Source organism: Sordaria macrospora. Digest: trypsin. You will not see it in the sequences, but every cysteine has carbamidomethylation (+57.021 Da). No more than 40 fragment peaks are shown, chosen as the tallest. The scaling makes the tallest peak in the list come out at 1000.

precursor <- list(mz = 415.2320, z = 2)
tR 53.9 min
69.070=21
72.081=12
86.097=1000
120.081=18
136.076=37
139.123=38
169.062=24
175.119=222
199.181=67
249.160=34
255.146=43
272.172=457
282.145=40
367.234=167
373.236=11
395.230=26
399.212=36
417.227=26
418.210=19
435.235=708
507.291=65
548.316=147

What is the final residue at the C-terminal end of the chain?
Arginine, R.

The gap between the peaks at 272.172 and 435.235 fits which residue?
Observed difference: 163.063. Matching residue: tyrosine (Y). Residue mass: 163.063.

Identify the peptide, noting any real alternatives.
1. (pyro)-QGLIYPR - confident

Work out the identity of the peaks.
y1 = 175.12 | y2 = 272.17 | y3 = 435.24 | y4 = 548.32 | b2 = 169.06 | b3 = 282.15 | b4 = 395.23 | y2-NH3 = 255.15 | y3-H2O = 417.23 | y3-NH3 = 418.21 | a4 = 367.23 | imm L/I = 86.10 | imm Y = 136.08

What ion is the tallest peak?
The peak at m/z 86.097 is imm L/I: the immonium ion of leucine or isoleucine.

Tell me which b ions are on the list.
b2, b3 and b4.

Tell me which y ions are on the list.
y1, y2, y3 and y4.

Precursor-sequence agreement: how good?
By calculation the m/z is 415.2320, which means an error of +0.1 ppm.